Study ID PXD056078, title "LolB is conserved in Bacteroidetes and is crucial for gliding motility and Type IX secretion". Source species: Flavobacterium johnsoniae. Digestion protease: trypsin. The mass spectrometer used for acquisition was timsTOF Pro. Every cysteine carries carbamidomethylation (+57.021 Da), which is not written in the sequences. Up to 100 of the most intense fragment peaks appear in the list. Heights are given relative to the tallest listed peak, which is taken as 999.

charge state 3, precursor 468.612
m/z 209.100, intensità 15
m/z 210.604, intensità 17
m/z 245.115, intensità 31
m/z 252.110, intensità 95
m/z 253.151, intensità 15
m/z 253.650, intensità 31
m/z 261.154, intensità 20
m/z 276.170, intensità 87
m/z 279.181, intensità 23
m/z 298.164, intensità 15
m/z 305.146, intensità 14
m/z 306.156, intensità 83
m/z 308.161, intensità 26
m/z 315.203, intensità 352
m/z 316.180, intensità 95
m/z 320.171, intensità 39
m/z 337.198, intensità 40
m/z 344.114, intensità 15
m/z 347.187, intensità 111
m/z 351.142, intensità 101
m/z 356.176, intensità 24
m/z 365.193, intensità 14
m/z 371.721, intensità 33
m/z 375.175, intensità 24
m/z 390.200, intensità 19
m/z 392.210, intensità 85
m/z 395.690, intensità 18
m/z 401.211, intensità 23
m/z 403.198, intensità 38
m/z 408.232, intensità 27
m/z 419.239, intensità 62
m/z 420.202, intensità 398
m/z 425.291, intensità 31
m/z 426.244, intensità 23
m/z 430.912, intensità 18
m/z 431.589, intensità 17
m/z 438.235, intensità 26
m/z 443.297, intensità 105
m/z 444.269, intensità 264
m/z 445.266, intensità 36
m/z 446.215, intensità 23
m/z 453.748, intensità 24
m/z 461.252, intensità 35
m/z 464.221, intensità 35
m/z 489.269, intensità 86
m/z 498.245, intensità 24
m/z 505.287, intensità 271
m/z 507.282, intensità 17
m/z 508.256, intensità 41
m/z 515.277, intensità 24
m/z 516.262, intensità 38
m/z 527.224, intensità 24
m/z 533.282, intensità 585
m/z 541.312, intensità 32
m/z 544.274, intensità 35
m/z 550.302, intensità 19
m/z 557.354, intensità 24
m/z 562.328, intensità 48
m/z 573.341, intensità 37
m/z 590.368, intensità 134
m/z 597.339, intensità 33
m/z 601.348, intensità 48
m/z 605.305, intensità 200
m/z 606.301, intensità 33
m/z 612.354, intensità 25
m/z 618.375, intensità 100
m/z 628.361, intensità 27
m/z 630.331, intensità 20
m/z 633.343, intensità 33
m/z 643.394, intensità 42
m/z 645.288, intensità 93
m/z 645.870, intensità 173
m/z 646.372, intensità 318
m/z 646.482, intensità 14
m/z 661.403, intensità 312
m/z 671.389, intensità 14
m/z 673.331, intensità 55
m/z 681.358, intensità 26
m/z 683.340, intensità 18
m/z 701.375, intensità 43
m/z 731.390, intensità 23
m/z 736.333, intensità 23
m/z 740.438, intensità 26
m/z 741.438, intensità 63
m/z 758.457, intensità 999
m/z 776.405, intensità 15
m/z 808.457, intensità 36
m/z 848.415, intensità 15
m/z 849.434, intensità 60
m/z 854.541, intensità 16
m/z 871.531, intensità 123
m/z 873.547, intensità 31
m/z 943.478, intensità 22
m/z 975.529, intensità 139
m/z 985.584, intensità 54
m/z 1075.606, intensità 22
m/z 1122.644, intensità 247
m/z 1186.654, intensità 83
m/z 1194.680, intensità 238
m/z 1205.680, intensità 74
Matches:
- IPAHNIPAFKPAK (confidence 99%)
Mods: none
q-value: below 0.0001
Protein's organism: Flavobacterium johnsoniae
Neutral mass: 1402.814 Da
Fragment annotation: 252.11 = internal-HN, 276.17 = internal-FK, 306.16 = internal-PAH, 315.20 = y3, 365.19 = internal-HNI, 419.24 = b4, 420.20 = internal-PAHN, 430.91 = y12+++, 443.30 = y4, 505.29 = a5, 515.28 = b5-H2O, 516.26 = b5-NH3, 533.28 = b5, 541.31 = internal-PAFKP, 573.34 = y5-NH3, 590.37 = y5, 597.34 = y11++, 612.35 = internal-PAFKPA, 618.38 = a6, 628.36 = b6-H2O, 645.87 = y12++, 646.37 = b6, 661.40 = y6, 741.44 = y7-NH3, 758.46 = y7, 871.53 = y8, 985.58 = y9, 1122.64 = y10